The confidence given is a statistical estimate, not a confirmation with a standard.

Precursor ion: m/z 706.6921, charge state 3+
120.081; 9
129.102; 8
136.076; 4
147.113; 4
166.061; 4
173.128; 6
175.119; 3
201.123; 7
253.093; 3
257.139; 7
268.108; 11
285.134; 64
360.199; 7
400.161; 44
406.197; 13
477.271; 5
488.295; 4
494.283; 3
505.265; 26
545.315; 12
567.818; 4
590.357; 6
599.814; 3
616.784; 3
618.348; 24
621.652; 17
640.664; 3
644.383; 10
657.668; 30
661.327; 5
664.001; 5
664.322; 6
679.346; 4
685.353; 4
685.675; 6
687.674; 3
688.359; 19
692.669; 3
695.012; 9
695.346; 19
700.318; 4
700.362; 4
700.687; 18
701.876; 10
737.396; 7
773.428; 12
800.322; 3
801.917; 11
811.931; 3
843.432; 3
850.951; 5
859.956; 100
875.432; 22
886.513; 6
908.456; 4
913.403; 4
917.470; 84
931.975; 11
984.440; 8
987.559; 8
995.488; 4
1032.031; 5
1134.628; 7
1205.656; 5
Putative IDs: {"FHDPSSELAFTLEVGKGGAR": "99%"}
Modified residues: none; Molecular formula: C94H144N26O30; Share of listed intensity explained: 61%; Measured neutral mass: 2117.054 Da; Residues whose order the peaks leave open: P4-E7, G18-A19
Labelled peaks:
120.08	imm F
175.12	y(1)
253.09	int HD
257.14	a(2)
285.13	b(2)
360.20	y(4)
400.16	b(3)
488.30	y(5)
494.28	y(10)²⁺
545.32	y(6)
567.82	y(11)²⁺
616.78	b(11)²⁺
644.38	y(7)
657.67	y(19)³⁺
664.32	b(12)-H2O²⁺
700.69	prec-H2O³⁺
773.43	y(8)
800.32	b(7)
850.95	y(17)-H2O²⁺
859.96	y(17)²⁺
886.51	y(9)
908.46	b(17)²⁺
913.40	b(8)
917.47	y(18)²⁺
984.44	b(9)
987.56	y(10)
1134.63	y(11)
1205.66	y(12)

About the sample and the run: Recorded for this sample: run type: standard. Note that fragmentation was by HCD. Material: synthetic peptides.